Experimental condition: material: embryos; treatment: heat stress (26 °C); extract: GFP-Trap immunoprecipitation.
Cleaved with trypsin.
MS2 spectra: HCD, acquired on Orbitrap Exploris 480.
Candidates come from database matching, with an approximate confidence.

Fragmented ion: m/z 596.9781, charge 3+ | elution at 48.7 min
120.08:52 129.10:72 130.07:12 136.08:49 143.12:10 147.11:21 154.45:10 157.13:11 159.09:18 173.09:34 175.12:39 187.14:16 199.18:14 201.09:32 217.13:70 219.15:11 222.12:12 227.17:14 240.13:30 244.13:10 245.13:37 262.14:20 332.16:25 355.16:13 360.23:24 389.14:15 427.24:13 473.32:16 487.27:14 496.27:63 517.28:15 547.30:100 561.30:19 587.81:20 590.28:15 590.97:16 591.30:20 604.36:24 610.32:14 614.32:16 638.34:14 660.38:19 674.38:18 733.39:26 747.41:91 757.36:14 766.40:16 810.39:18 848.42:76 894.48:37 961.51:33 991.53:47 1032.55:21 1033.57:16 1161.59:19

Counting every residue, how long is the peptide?
A total of 16 residues.

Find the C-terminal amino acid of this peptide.
R = arginine.

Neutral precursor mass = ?
1787.912 Da, obtained as 3 × (m/z − 1.00728).

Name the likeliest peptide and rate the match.
EKDAALEAIDEMIGKR (99%)

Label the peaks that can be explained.
y_7 848.42
y_1 175.12
y_8 961.51
b_2-H2O 240.13
y_6 733.39
y_3 360.23
y_5 604.36
y_9 1032.55
precursor-NH3+++ 591.30
y_10 1161.59
b_8-H2O 810.39
precursor-H2O+++ 590.97
y_4 473.32
y_14++ 766.40
b_7 757.36
b_6-H2O 610.32
b_3-H2O 355.16

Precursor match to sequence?
The deviation from the calculated m/z of 596.9769 is +2.1 ppm.

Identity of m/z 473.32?
The peak at m/z 473.32 belongs to y_4, i.e. the last 4 residues (IGKR), charge 1+.

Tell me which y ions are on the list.
y1, y3, y4, y5, y6, y7, y8, y9, y10 and y14.